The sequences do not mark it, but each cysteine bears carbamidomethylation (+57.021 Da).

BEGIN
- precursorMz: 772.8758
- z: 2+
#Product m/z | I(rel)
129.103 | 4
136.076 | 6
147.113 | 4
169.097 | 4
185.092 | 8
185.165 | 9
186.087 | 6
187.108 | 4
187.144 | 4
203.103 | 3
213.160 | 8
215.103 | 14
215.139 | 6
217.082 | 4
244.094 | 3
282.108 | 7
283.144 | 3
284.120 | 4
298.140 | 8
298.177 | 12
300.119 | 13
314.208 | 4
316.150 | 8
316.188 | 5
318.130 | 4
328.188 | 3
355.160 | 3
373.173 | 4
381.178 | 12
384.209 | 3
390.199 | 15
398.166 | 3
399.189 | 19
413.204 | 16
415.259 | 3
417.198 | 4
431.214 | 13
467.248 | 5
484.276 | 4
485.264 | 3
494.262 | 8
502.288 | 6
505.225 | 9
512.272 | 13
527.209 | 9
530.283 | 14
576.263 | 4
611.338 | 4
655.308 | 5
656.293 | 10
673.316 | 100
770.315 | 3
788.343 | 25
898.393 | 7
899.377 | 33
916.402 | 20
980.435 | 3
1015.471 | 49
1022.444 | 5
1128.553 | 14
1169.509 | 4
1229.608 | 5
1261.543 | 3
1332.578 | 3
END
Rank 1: VDTTLVQDPADNEK (prob. 0.99)
Chemical formula: C64H105N17O27 | Monoisotopic mass: 1543.7366 Da | Share of listed intensity explained: 83% | Bond coverage: 11 of 13 | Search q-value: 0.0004 | Protein match: Uncharacterized protein (SMACR_01282, A0A8S8ZXI4) | Residues: 625-638 | Taxon: Sordaria macrospora | Residues the ladder does not order: V1-D2, N12-E13
Fragment matches: [(673.316, "y6"), (1015.471, "y9"), (899.377, "y8-NH3"), (788.343, "y7"), (916.402, "y8"), (399.189, "b4-H2O"), (390.199, "y3"), (215.103, "b2"), (1128.553, "y10"), (530.283, "b5"), (512.272, "b5-H2O"), (300.119, "int(DTT-H2O)"), (431.214, "int(DTTL)"), (298.177, "int(TTL-H2O)"), (656.293, "y6-NH3"), (505.225, "y4"), (185.165, "int(LV-CO)"), (527.209, "int(PADNE)"), (316.150, "b3"), (298.140, "b3-H2O"), (213.160, "int(LV)"), (185.092, "int(TT-H2O)"), (898.393, "y8-H2O"), (502.288, "a5"), (215.139, "int(TL)"), (1229.608, "y11"), (655.308, "y6-H2O"), (316.188, "int(TTL)"), (314.208, "int(TLV)"), (318.130, "int(DTT)"), (373.173, "y3-NH3"), (187.144, "int(TL-CO)"), (187.108, "a2"), (217.082, "int(DT)"), (611.338, "b6-H2O"), (417.198, "b4"), (576.263, "y5"), (169.097, "int(PA)"), (147.113, "y1"), (129.103, "y1-H2O"), (244.094, "int(QD)"), (415.259, "int(TTLV)"), (398.166, "int(PADN)"), (203.103, "int(TT)")]

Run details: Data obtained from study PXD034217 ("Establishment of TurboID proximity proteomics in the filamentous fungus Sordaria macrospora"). Origin (species): Sordaria macrospora. Sample details: material: mycelium; medium: Sordaria Westergaard's medium with 50 nM biotin and 40 mg/L arginine; time: 4 days growth; treatment: biotin boost 10 µM, 30 min; extract: biotin affinity purification (Strep-Tactin). Proteins were proteolysed with trypsin. Instrument used: Q Exactive HF. Fragments with a clear isotope pattern were recalculated as singly charged ions.